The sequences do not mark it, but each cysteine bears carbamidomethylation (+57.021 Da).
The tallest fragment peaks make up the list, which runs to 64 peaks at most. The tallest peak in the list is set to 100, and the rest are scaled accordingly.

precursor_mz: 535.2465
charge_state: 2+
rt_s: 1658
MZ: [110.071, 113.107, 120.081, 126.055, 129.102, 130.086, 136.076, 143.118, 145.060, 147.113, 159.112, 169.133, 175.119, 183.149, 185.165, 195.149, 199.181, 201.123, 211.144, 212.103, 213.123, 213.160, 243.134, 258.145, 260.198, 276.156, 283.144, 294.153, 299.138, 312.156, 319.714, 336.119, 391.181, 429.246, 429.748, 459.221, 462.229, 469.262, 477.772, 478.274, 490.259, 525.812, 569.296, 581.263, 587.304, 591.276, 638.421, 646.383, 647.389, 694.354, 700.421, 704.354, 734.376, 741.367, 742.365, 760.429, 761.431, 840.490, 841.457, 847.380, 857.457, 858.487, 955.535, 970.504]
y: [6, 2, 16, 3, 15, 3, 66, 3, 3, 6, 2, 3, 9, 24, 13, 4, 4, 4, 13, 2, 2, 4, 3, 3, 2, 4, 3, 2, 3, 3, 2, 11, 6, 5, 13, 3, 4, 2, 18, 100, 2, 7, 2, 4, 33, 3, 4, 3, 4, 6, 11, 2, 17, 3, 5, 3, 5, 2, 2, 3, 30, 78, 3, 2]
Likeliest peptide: DGYFPVDEK [99%]
Molecular formula: C49H68N10O17
Calculated mass: 1068.4764 Da
Precursor mass error: +1.9 ppm
Share of listed intensity explained: 31%
Bonds covered: 6 of 8
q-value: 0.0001
Precursor neutral mass: 1068.478 Da
Order not fixed by the main ion series: D1-Y3
Fragment annotation: 147.113 [y1], 276.156 [y2], 391.181 [y3], 490.259 [y4], 587.304 [y5], 294.153 [y5^2], 734.376 [y6], 336.119 [b3], 129.102 [y1-H2O], 130.086 [y1-NH3], 258.145 [y2-H2O], 569.296 [y5-H2O], 145.060 [a2], 312.156 [internal PVD], 459.221 [internal FPVD], 120.081 [immonium F], 136.076 [immonium Y]

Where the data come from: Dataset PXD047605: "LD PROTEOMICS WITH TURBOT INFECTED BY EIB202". Derived from Scophthalmus maximus. Sample conditions: material: liver lipid droplets; time: 48 hours post-injection; treatment: PBS injection (control). Peptides were generated by digestion with trypsin. The mass spectrometer used was Q Exactive HF, with HCD as the fragmentation method.